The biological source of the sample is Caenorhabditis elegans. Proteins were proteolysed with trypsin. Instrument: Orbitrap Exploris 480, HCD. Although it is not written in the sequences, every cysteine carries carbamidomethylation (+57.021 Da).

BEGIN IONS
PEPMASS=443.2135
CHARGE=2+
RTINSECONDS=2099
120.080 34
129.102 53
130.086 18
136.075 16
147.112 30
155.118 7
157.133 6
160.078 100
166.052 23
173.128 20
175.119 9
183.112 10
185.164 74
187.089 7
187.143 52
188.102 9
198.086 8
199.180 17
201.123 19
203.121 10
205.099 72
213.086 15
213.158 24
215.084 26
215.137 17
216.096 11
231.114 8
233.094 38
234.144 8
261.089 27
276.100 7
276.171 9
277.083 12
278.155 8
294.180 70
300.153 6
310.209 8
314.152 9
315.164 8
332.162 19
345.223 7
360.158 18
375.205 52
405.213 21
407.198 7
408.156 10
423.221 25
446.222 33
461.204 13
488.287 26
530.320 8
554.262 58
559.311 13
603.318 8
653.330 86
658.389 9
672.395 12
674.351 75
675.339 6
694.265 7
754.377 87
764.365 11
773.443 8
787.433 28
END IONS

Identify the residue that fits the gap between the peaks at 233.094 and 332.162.
Observed difference: 99.068. Matching residue: valine (V). Residue mass: 99.068.

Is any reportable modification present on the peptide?
No reportable modification.

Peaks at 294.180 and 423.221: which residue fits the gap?
A residue mass of 129.043, that of glutamate (E), matches the observed gap of 129.041.

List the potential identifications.
MTVMEFK
Match probability: 99%
Competing matches: none

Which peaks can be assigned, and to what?
imm. F 120.080
y1-H2O 129.102
y1-NH3 130.086
y1 147.112
a2 205.099
b2-H2O 215.084
b2 233.094
y2-H2O 276.171
y2 294.180
b3-H2O 314.152
b3 332.162
internal VME 360.158
y3-H2O 405.213
internal MEF 408.156
y3 423.221
internal TVME 461.204
y4 554.262
y5 653.330
y6 754.377

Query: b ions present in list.
b2 and b3.

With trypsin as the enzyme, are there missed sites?
No.

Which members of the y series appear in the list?
y1, y2, y3, y4, y5 and y6.